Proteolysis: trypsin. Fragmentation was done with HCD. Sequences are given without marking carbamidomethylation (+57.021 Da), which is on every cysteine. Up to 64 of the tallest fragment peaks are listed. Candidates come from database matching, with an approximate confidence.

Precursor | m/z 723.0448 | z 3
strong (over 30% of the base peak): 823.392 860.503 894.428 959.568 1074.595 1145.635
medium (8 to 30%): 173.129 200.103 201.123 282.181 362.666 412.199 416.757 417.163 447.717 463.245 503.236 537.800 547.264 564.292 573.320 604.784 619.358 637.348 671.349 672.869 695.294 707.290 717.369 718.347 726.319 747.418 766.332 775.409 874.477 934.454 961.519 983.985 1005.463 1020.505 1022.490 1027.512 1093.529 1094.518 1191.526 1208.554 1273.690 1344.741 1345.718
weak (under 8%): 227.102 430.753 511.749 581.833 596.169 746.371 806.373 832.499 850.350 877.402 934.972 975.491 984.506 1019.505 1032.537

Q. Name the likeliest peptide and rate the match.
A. LSVYRQIVDAQAVCTRCK (prob. 99%)

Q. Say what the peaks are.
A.
- 173.13: a2
- 200.10: internal-AQ
- 201.12: b2
- 282.18: b3-H2O
- 362.67: y5^2+
- 412.20: y6^2+
- 430.75: b7^2+
- 447.72: y7^2+
- 463.25: y3
- 503.24: y8-NH3^2+
- 511.75: y8^2+
- 537.80: b9^2+
- 547.26: y9^2+
- 564.29: y4
- 573.32: b10^2+
- 604.78: y10^2+
- 619.36: b5
- 637.35: b11^2+
- 672.87: b12^2+
- 707.29: y5-NH3
- 717.37: prec-NH3^3+
- 747.42: b6
- 806.37: y6-NH3
- 823.39: y6
- 832.50: a7
- 860.50: b7
- 877.40: y7-NH3
- 894.43: y7
- 959.57: b8
- 975.49: y16-NH3^2+
- 1005.46: y8-NH3
- 1022.49: y8
- 1027.51: y17^2+
- 1074.60: b9
- 1093.53: y9
- 1145.64: b10
- 1191.53: y10-NH3
- 1208.55: y10
- 1273.69: b11
- 1344.74: b12

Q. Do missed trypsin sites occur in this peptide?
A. Missed sites: 2, after R5 and R16.

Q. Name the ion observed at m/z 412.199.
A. The peak at m/z 412.199 is the ion y6^2+, which here means the last 6 residues (VCTRCK), charge 2+.